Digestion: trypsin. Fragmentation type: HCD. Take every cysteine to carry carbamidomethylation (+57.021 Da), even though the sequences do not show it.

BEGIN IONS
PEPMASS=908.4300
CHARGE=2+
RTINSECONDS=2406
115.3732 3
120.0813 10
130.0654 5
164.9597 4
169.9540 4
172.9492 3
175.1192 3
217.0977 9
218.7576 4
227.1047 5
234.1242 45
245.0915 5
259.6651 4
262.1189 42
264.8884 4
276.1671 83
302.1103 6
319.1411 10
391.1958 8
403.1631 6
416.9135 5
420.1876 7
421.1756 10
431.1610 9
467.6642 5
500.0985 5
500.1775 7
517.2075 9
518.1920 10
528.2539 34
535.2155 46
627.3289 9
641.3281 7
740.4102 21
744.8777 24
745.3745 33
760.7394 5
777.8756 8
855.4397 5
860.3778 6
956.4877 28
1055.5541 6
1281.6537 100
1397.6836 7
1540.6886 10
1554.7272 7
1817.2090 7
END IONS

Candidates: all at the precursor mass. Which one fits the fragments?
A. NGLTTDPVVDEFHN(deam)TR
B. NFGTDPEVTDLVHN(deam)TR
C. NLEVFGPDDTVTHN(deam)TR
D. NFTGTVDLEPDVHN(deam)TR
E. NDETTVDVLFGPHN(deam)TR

B. Per candidate, the matched b and y ions number 5 for A, 19 for B, 5 for C, 10 for D and 5 for E.

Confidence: very high
Interpreted peaks:
y1: 175.1192
y2: 276.1671
y3: 391.1958
y4: 528.2539
y5: 627.3289
y6: 740.4102
y7: 855.4397
y8: 956.4877
y9: 1055.5541
y11: 1281.6537
y11(2+): 641.3281
y14: 1554.7272
y14(2+): 777.8756
b2: 262.1189
b3: 319.1411
b4: 420.1876
b5: 535.2155
b8: 860.3778
b14: 1540.6886
b2-17: 245.0915
b3-17: 302.1103
b4-17: 403.1631
b5-18: 517.2075
b5-17: 518.1920
a2: 234.1242
int. PE: 227.1047
int. FGTD: 421.1756
imm. F: 120.0813